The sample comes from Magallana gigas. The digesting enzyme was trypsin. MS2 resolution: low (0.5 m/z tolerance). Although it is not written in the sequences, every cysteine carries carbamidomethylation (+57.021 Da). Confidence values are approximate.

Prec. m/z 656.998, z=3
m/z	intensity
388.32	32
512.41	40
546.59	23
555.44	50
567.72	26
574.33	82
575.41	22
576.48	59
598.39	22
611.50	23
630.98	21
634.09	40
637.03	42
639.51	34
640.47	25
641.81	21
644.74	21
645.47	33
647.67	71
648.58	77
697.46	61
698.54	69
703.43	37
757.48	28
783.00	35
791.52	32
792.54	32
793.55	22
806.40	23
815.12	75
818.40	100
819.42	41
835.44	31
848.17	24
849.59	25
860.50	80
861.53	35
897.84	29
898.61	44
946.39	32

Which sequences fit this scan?
- KIVQEVYYQDEWNVR (0.99)

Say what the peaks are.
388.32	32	y3
512.41	40	b8^2+
546.59	23	?
555.44	50	y8^2+
567.72	26	?
574.33	82	y4
575.41	22	y4 isotope
576.48	59	b9^2+
598.39	22	b5
611.50	23	?
630.98	21	?
634.09	40	b10^2+
637.03	42	y9^2+
639.51	34	?
640.47	25	?
641.81	21	?
644.74	21	?
645.47	33	?
647.67	71	?
648.58	77	?
697.46	61	b6
698.54	69	b11^2+
703.43	37	y5
757.48	28	?
783.00	35	?
791.52	32	b12^2+
792.54	32	?
793.55	22	?
806.40	23	?
815.12	75	y12^2+
818.40	100	y6
819.42	41	y6 isotope
835.44	31	?
848.17	24	?
849.59	25	?
860.50	80	b7
861.53	35	b7 isotope
897.84	29	b14^2+
898.61	44	?
946.39	32	y7

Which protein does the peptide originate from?
Protein sleepless (CGI_10010860, K1PQY0), residues 60 to 74 (not unique: other genes encoding it, 1).

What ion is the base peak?
You are looking at y6 at m/z 818.40, which corresponds to the last 6 residues (DEWNVR), charge 1+.